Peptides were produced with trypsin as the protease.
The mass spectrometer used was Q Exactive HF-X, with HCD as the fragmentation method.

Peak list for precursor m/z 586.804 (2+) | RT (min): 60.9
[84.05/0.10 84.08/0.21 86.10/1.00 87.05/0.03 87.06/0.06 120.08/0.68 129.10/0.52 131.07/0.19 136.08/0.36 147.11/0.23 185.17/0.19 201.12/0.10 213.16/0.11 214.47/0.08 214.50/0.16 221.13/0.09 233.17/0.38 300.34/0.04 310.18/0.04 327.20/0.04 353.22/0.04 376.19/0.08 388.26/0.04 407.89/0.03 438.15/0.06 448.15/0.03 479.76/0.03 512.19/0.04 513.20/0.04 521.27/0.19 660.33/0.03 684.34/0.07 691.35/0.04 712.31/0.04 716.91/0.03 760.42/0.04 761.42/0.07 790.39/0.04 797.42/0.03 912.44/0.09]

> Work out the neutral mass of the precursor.
1171.593 Da, found by subtracting 1.00728 from the m/z and multiplying the difference by 2.

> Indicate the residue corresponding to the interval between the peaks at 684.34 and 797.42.
The observed gap, 113.08, agrees with the residue mass of leucine or isoleucine (L/I), 113.08.

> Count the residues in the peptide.
Number of residues: 9.

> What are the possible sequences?
1) FIDIYPNYK, 99%

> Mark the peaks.
147.11 → y1
310.18 → y2
521.27 → y4
684.34 → y5
797.42 → y6
912.44 → y7
376.19 → b3
129.10 → y1-H2O
233.17 → a2
84.08 → Imm-K-NH3
86.10 → Imm-L/I
87.06 → Imm-N
120.08 → Imm-F
136.08 → Imm-Y